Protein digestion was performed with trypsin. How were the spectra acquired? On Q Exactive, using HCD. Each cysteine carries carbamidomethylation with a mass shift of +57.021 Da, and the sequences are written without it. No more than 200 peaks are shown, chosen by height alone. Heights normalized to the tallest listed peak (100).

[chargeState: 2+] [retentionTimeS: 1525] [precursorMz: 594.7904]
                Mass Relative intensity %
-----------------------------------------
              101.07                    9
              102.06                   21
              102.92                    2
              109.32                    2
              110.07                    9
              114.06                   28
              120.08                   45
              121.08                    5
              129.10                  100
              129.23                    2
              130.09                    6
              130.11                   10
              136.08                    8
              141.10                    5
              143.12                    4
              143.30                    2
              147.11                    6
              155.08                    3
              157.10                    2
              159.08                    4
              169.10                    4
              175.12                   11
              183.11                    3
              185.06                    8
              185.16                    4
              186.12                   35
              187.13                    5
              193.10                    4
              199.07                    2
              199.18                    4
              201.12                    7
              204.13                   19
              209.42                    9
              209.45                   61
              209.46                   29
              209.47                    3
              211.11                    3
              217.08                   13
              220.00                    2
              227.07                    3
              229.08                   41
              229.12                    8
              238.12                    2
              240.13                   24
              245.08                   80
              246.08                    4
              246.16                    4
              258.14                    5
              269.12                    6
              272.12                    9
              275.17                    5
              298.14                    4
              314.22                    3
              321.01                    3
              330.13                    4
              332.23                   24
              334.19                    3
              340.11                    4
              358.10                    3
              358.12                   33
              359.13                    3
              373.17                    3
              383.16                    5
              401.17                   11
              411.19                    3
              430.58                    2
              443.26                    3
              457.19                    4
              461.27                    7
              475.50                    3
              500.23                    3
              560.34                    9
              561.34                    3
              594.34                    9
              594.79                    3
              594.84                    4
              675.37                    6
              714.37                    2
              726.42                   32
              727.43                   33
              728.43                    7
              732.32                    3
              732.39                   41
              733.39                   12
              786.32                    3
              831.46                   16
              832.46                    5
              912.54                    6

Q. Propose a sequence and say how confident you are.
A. [Acetyl]-ADEVGDVEKGK
Conf.: 0.99
Not ruled out: none

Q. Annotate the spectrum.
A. 147.11 = y1 +K, 204.13 = y2 +G, 332.23 = y3 +K, 461.27 = y4 +E, 560.34 = y5 +V, 675.37 = y6 +D, 732.39 = y7 +G, 831.46 = y8 +V, 114.06 = b1 +[Acetyl]-A, 229.08 = b2 +D, 358.12 = b3 +E, 457.19 = b4 +V, 129.10 = y1-H2O, 130.09 = y1-NH3, 186.12 = y2-H2O, 314.22 = y3-H2O, 443.26 = y4-H2O, 340.11 = b3-H2O, 330.13 = a3, 594.79 = prec²⁺, 272.12 = int(VGD), 401.17 = int(DEVG), 102.06 = immonium E, 130.11 = y1-H2O iso1, 187.13 = y2-H2O iso1, 359.13 = b3 iso1, 561.34 = y5 iso1, 733.39 = y7 iso1, 832.46 = y8 iso1

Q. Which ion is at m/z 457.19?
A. That's b4 at m/z 457.19, in other words the first 4 residues (ADEV), charge 1+.

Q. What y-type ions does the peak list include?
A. y1, y2, y3, y4, y5, y6, y7 and y8.

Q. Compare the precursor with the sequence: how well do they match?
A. The calculated m/z equals 594.7908; accordingly, the error equals -0.6 ppm.

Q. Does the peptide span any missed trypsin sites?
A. The count is 1, after K9.